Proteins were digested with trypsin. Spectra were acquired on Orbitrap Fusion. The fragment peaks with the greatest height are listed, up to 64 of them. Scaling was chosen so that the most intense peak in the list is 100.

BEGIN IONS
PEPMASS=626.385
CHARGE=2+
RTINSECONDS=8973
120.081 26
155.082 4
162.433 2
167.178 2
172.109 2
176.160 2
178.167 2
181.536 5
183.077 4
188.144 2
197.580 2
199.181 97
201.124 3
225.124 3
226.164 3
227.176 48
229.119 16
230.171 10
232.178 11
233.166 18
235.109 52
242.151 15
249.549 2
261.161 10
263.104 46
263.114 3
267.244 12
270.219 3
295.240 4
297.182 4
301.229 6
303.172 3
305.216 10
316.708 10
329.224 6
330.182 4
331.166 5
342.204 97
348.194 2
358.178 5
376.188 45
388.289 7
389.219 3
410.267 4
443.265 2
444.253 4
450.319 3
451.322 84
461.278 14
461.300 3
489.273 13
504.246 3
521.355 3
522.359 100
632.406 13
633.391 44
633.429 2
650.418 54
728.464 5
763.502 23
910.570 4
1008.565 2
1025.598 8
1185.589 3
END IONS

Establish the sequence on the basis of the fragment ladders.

The precursor's neutral mass is 1250.755 Da, given m/z 626.385 and charge 2+.

Here is the y series, read from the C-terminus and starting from water plus a proton (19.018):
y1 451.322: +432.304 = K(+304.21)
y2 522.359: +71.037 = A
y3 650.418: +128.059 = Q
y4 763.502: +113.084 = L/I
y5 910.570: +147.068 = F
y6 1025.598: +115.028 = D
Gap from the last y ion to MH+: 226.16 = tentatively L/I + L/I

b ladder (N-terminus first), start = proton (1.007):
b2 227.176: +226.169 = tentatively L/I + L/I
b3 342.204: +115.028 = D
b4 489.273: +147.069 = F

Sequence with mass gaps: {226.169}DFLQAK[TMTpro]. Each L may be isoleucine.

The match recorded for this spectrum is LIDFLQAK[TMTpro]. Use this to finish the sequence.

226.169: LI, 226.168 by calculation
The whole peptide comes to 1250.756 Da, against 1250.755 measured.

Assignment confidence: 0.99
Ions assigned: {"451.322": "y1 +K[TMTpro]", "522.359": "y2 +A", "650.418": "y3 +Q", "763.502": "y4 +L", "910.570": "y5 +F", "1025.598": "y6 +D", "227.176": "b2 +LI", "342.204": "b3 +D", "489.273": "b4 +F", "632.406": "y3-H2O", "633.391": "y3-NH3", "1008.565": "y6-NH3", "199.181": "a2", "461.278": "a4", "201.124": "int ID-CO", "229.119": "int ID", "233.166": "int FL-CO", "235.109": "int DF-CO", "242.151": "int LQ", "261.161": "int FL", "263.104": "int DF", "376.188": "int IDF", "389.219": "int FLQ", "504.246": "int DFLQ", "120.081": "immonium F", "305.216": "intact tag"}